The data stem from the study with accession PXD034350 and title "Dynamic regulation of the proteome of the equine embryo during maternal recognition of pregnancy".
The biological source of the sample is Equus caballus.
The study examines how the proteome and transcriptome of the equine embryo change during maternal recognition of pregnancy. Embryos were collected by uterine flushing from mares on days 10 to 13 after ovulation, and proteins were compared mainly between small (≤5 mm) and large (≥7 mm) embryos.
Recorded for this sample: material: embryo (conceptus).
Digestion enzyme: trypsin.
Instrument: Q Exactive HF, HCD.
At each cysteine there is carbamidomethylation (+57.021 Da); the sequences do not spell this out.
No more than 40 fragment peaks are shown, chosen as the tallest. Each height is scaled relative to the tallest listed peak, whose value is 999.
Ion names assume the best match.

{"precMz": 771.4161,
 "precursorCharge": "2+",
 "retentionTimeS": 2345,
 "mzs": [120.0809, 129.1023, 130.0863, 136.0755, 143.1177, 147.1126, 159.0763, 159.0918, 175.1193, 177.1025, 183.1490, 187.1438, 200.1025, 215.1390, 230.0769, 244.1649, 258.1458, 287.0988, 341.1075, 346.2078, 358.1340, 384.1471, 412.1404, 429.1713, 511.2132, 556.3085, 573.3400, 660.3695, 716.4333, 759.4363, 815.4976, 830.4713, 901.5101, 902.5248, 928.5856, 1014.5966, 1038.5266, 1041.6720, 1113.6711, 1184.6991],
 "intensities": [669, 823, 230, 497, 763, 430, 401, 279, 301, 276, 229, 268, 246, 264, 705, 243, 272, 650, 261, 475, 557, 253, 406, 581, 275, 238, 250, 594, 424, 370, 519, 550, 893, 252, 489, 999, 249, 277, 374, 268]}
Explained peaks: 129.1023 (y1-H2O); 130.0863 (y1-NH3); 147.1126 (y1); 200.1025 (int. AQ); 230.0769 (b2); 258.1458 (y2-NH3); 287.0988 (b3); 341.1075 (b4-NH3); 346.2078 (y3); 358.1340 (b4); 429.1713 (b5); 511.2132 (b6-NH3); 556.3085 (y5-NH3); 573.3400 (y5); 660.3695 (y6); 759.4363 (y7); 830.4713 (y8); 901.5101 (y9); 1014.5966 (y10); 1113.6711 (y11); 1184.6991 (y12)
Best candidate: NDGAAVLAAVSNIAQK (near certain, 99%)
PTMs: none
Elemental formula: C65H112N20O23
Theoretical neutral mass: 1540.8209 Da
Explained intensity: 59%
Bonds covered: 12 of 15
Measured neutral mass: 1540.818 Da
Probably co-isolated: ITSEALLVTQQLVK (2+), giving 215.1390 (b2); 716.4333 (y6); 815.4976 (y7); 928.5856 (y8); 1041.6720 (y9)